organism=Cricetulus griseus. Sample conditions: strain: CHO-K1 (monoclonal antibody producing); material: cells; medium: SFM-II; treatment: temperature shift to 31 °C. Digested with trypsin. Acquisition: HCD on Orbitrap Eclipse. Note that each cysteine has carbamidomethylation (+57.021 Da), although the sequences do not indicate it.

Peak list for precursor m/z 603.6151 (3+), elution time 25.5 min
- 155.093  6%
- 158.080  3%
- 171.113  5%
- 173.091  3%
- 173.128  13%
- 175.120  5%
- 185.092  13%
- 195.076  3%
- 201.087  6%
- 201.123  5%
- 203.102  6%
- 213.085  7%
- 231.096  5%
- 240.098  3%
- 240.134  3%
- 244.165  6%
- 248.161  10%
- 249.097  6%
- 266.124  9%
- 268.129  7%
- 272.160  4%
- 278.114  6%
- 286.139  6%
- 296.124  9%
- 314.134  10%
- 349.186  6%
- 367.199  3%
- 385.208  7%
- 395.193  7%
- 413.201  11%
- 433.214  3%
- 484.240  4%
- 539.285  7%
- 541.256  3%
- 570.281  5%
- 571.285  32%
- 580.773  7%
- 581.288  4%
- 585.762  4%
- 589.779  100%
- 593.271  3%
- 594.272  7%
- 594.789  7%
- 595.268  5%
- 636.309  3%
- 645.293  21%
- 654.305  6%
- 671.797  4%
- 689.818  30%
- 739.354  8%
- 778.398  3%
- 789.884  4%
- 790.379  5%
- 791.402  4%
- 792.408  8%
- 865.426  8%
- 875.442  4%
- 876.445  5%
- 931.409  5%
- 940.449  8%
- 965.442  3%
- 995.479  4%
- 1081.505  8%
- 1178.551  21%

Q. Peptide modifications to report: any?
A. No modifications to list.

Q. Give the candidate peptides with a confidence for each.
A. ETTVAEPSESGDKTETK (high)

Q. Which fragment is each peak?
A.
248.161 → y2 +TK
778.398 → y7
865.426 → y8 +S
433.214 → y8(2+)
1081.505 → y10 +SE
541.256 → y10(2+)
1178.551 → y11 +P
589.779 → y11(2+)
654.305 → y12(2+) +E
689.818 → y13(2+) +A
739.354 → y14(2+) +V
789.884 → y15(2+) +T
231.096 → b2 +ET
580.773 → y11-H2O(2+)
645.293 → y12-H2O(2+)
213.085 → b2-H2O
314.134 → b3-H2O
413.201 → b4-H2O
484.240 → b5-H2O
203.102 → a2
171.113 → int. VA
173.091 → int. AE-CO
173.128 → int. TV-CO
185.092 → int. PS
201.087 → int. AE
201.123 → int. TV
272.160 → int. TVA
790.379 → y15(2+) 13C

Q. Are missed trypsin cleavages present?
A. The chain stayed uncut after K13, which makes 1.

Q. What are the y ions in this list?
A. y2, y7, y8, y10, y11, y12, y13, y14 and y15.

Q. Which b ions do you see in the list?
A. b2.

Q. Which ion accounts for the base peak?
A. The annotation at m/z 589.779 is y11(2+), which stands for the last 11 residues (PSESGDKTETK), charge 2+.